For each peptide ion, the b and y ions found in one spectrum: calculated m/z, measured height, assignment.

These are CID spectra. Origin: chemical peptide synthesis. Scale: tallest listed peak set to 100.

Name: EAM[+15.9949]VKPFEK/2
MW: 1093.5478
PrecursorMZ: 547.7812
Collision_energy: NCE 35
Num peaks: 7
348.1224 22 b3+
447.7413 89 y7++
483.2599 89 y8++
520.2766 100 y4+
648.3715 56 y5+
747.4399 44 y6+
948.4495 33 b8+

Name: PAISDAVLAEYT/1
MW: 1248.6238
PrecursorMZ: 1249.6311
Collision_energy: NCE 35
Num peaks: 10
369.2133 2 b4+
484.2402 9 b5+
555.2773 7 b6+
654.3457 27 b7+
766.3981 2 y7+
767.4298 36 b8+
838.4669 39 b9+
967.5095 92 b10+
968.4571 6 y9+
1130.5729 100 b11+

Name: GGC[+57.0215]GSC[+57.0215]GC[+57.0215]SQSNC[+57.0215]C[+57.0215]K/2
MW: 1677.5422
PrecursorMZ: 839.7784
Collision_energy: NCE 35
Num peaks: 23
307.1435 1 y2+
419.1343 7 b5+
467.1741 16 y3+
522.1888 3 y8++
579.1650 5 b6+
581.2170 30 y4+
630.7148 11 y10++
636.1865 5 b7+
668.2491 66 y5+
702.7416 21 y12++
782.7569 27 y13++
796.3076 19 y6+
883.3397 100 y7+
1011.3077 21 b10+
1043.3704 18 y8+
1098.3397 27 b11+
1100.3917 79 y9+
1212.3827 18 b12+
1260.4225 62 y10+
1347.4545 11 y11+
1372.4133 15 b13+
1404.4760 18 y12+
1532.4440 3 b14+

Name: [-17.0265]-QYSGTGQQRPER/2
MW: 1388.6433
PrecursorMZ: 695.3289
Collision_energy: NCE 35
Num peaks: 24
275.1026 5 b2+
304.1616 2 y2+
362.1347 7 b3+
401.2143 100 y3+
407.2199 1 y6++
419.1561 11 b4+
435.7307 10 y7++
486.2545 7 y8++
495.2254 1 b9++
514.7653 20 y9++
520.2038 25 b5+
557.3154 5 y4+
558.2812 17 y10++
577.2253 9 b6+
608.2731 5 b11++
639.8129 3 y11++
685.3740 4 y5+
705.2839 2 b7+
833.3424 7 b8+
870.4540 3 y7+
971.5017 5 y8+
989.4435 69 b9+
1086.4963 1 b10+
1215.5389 60 b11+

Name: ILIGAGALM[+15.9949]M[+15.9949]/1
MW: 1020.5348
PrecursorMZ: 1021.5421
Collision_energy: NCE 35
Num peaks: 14
313.0887 15 y2+
340.2595 2 b3+
426.1727 24 y3+
468.3181 2 b5+
497.2098 11 y4+
525.3395 2 b6+
554.2313 29 y5+
596.3766 46 b7+
625.2684 18 y6+
682.2899 100 y7+
709.4607 45 b8+
795.3739 81 y8+
856.4961 65 b9+
908.4580 13 y9+

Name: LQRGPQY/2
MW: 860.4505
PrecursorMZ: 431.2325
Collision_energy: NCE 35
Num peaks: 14
182.0812 39 y1+
242.1499 21 b2+
276.6663 10 b5++
310.1397 32 y2+
340.6956 100 b6++
374.6905 8 y6++
398.2510 25 b3+
407.1925 11 y3+
455.2725 10 b4+
464.2140 15 y4+
552.3253 14 b5+
620.3151 65 y5+
680.3839 79 b6+
748.3737 13 y6+

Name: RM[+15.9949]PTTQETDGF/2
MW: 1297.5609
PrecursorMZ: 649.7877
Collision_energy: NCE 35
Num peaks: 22
223.1077 21 y2+
302.1496 4 b5++
304.1438 36 b2+
338.1347 17 y3+
401.1966 2 b3+
430.7002 20 b7++
439.1823 31 y4+
481.2240 22 b8++
502.2442 41 b4+
538.7375 64 b9++
567.2482 100 b10++
568.2249 47 y5+
603.2919 35 b5+
696.2835 15 y6+
731.3505 53 b6+
797.3312 20 y7+
860.3931 72 b7+
898.3788 1 y8+
961.4407 45 b8+
995.4316 33 y9+
1076.4677 33 b9+
1133.4891 13 b10+

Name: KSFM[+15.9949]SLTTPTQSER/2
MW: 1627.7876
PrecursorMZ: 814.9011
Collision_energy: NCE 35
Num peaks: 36
304.1616 2 y2+
363.2027 3 b3+
391.1936 10 y3+
406.2046 1 b7++
409.7038 1 y7++
456.7284 2 b8++
460.2276 1 y8++
505.2548 1 b9++
510.2381 3 b4+
516.7697 2 y9++
519.2521 2 y4+
555.7786 4 b10++
560.2856 3 y10++
597.2701 3 b5+
619.8079 2 b11++
620.2998 5 y5+
633.8033 3 y11++
663.3239 2 b12++
707.3376 7 y12++
710.3542 15 b6+
717.3526 67 y6+
727.8452 11 b13++
750.8536 12 y13++
818.4003 7 y7+
912.4495 15 b8+
919.4479 66 y8+
1009.5023 2 b9+
1032.5320 19 y9+
1110.5499 13 b10+
1119.5641 100 y10+
1238.6085 6 b11+
1266.5995 11 y11+
1325.6406 1 b12+
1413.6678 5 y12+
1454.6832 5 b13+
1500.6998 10 y13+

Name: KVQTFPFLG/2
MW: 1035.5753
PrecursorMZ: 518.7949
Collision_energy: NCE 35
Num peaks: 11
189.1234 5 y2+
351.2027 1 b6++
356.2292 6 b3+
424.7369 5 b7++
433.2445 53 y4+
457.2769 4 b4+
481.2789 100 b8++
580.3130 4 y5+
604.3453 52 b5+
681.3607 5 y6+
848.4665 23 b7+

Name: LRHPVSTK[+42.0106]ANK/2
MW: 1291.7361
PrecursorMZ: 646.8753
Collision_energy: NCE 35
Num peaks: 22
261.1557 20 y2+
270.1924 40 b2+
332.1928 19 y3+
345.6927 3 y6++
407.2514 34 b3+
443.7533 2 y8++
481.2825 25 b8++
502.2984 19 y4+
504.3041 5 b4+
512.2827 6 y9++
516.8011 31 b9++
573.8226 79 b10++
590.3333 11 y10++
603.3726 100 b5+
690.4045 65 b6+
789.4465 7 y7+
791.4523 17 b7+
886.4993 69 y8+
961.5578 52 b8+
1023.5582 61 y9+
1032.5948 58 b9+
1146.6378 24 b10+

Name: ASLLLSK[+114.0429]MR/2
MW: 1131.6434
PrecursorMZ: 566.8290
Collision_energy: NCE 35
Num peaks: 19
175.1190 6 y1+
272.1605 13 b3+
306.1594 28 y2+
374.7104 2 y5++
385.2445 22 b4+
414.2529 2 b7++
431.2524 7 y6++
479.7731 2 b8++
487.7944 25 y7++
498.3286 25 b5+
531.3104 6 y8++
548.2973 46 y3+
585.3607 5 b6+
635.3293 100 y4+
748.4134 76 y5+
827.4985 14 b7+
861.4975 21 y6+
958.5390 10 b8+
974.5815 2 y7+

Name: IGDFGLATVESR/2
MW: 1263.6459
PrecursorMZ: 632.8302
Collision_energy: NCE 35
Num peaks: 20
262.1510 13 y2+
286.1397 15 b3+
391.1936 25 y3+
416.7298 1 y8++
433.2082 11 b4+
490.2620 44 y4+
547.7775 6 y10++
576.2882 8 y11++
591.3097 63 y5+
603.3137 38 b6+
662.3468 100 y6+
674.3508 32 b7+
775.4308 33 y7+
832.4523 56 y8+
874.4669 9 b9+
979.5208 17 y9+
1003.5095 10 b10+
1090.5415 3 b11+
1094.5476 7 y10+
1151.5691 9 y11+

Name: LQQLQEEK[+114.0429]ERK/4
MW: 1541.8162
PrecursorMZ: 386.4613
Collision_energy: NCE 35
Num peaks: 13
225.4697 3 y4+++
242.1499 11 b2+
303.2139 2 y2+
311.4980 1 y6+++
337.7008 3 y4++
354.1842 6 y7+++
370.2085 23 b3+
402.2221 10 y5++
466.7434 100 y6++
477.2513 8 y10+++
483.2926 17 b4+
530.7727 15 y7++
611.3511 1 b5+

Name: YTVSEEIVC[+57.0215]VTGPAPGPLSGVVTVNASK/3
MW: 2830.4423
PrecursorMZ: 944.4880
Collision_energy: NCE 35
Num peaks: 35
305.1819 2 y3+
419.2249 5 y4+
518.2933 2 y5+
586.3377 4 y12++
619.3409 10 y6+
663.3748 85 y14++
698.8934 2 y15++
709.3039 5 b6+
718.4094 15 y7+
747.4197 30 y16++
775.9305 78 y17++
817.4778 7 y8+
822.3880 13 b7+
826.4543 100 y18++
874.4993 16 y9+
875.9885 27 y19++
921.4564 19 b8+
956.0038 9 y20++
961.5313 6 y10+
1005.5381 32 y21++
1062.0801 7 y22++
1074.6154 1 y11+
1081.4871 4 b9+
1126.6014 2 y23++
1171.6681 4 y12+
1180.5554 13 b10+
1191.1227 2 y24++
1228.6896 4 y13+
1234.6387 6 y25++
1281.6031 9 b11+
1284.1729 8 y26++
1325.7423 25 y14+
1338.6246 7 b12+
1493.8323 3 y16+
1506.7145 11 b14+